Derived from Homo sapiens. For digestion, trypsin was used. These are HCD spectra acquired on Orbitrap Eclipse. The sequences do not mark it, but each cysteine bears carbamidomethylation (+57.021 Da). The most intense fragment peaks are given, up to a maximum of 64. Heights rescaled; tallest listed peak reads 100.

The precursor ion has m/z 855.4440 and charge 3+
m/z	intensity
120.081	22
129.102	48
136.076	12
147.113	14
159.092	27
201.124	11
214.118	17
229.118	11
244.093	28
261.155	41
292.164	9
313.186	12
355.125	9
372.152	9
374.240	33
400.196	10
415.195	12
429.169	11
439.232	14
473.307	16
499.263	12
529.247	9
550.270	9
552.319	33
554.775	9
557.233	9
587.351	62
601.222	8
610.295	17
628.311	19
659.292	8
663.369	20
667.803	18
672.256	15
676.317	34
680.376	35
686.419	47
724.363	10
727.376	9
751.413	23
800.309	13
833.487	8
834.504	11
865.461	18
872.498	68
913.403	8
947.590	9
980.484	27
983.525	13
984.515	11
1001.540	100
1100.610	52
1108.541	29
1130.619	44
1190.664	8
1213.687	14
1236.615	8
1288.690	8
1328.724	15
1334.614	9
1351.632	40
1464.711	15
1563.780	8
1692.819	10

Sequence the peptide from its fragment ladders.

The 3+ precursor ion, m/z 855.4440, has neutral mass 2563.310 Da.

y fragments, read from the C-terminus, starting with one water and one proton (19.018):
y1 147.113: +128.095 = K
y2 261.155: +114.042 = N
y3 374.240: +113.085 = L/I
y4 473.307: +99.067 = V
y5 587.351: +114.044 = N
y6 686.419: +99.068 = V
y7 872.498: +186.079 = W
y8 1001.540: +129.042 = E
y9 1100.610: +99.070 = V
y10 1213.687: +113.077 = L/I
y11 1328.724: +115.037 = D
Difference between MH+ and the last y ion: 1235.59 = an unresolved gap

Beginning at a proton (1.007), read the b ions from the N-terminus:
b2 292.164: +291.157 = tentatively K + Y, order unknown
b3 439.232: +147.068 = F
b4 552.319: +113.087 = L/I
b5 680.376: +128.057 = Q
b6 751.413: +71.037 = A
b7 865.461: +114.048 = N
b8 980.484: +115.023 = D
b9 1108.541: +128.057 = Q
b11 1351.632: +243.091 = tentatively D + Q, or E + N, or G + W, order unknown
b12 1464.711: +113.079 = L/I
b13 1563.780: +99.069 = V
b14 1692.819: +129.039 = E

b 1108.541 plus y 1328.724 differs from the neutral mass plus two protons by 128.06 = Q

These singly charged ions give only part of the sequence: <291.157>FLQANDQQDLVEWVNVLNK. L is written for L/I.

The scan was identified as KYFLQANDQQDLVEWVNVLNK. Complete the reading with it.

291.157 Da is KY, whose residues add up to 291.158.
Calculated mass 2563.307 Da; observed 2563.310 Da.

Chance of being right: 99%
Labelled peaks:
* 120.081 = Imm-F
* 129.102 = y1-H2O
* 136.076 = Imm-Y
* 147.113 = y1
* 159.092 = Imm-W
* 201.124 = internal-DL-CO
* 214.118 = internal-VN
* 229.118 = internal-DL
* 244.093 = internal-DQ
* 261.155 = y2
* 292.164 = b2
* 313.186 = internal-LQA
* 372.152 = internal-DQQ
* 374.240 = y3
* 400.196 = internal-WVN
* 415.195 = internal-VEW
* 439.232 = b3
* 473.307 = y4
* 499.263 = internal-WVNV
* 552.319 = b4
* 554.775 = b9++
* 587.351 = y5
* 610.295 = b10-NH3++
* 667.803 = b11-NH3++
* 676.317 = b11++
* 680.376 = b5
* 686.419 = y6
* 751.413 = b6
* 865.461 = b7
* 872.498 = y7
* 980.484 = b8
* 983.525 = y8-H2O
* 984.515 = y8-NH3
* 1001.540 = y8
* 1100.610 = y9
* 1108.541 = b9
* 1213.687 = y10
* 1328.724 = y11
* 1351.632 = b11
* 1464.711 = b12
* 1563.780 = b13
* 1692.819 = b14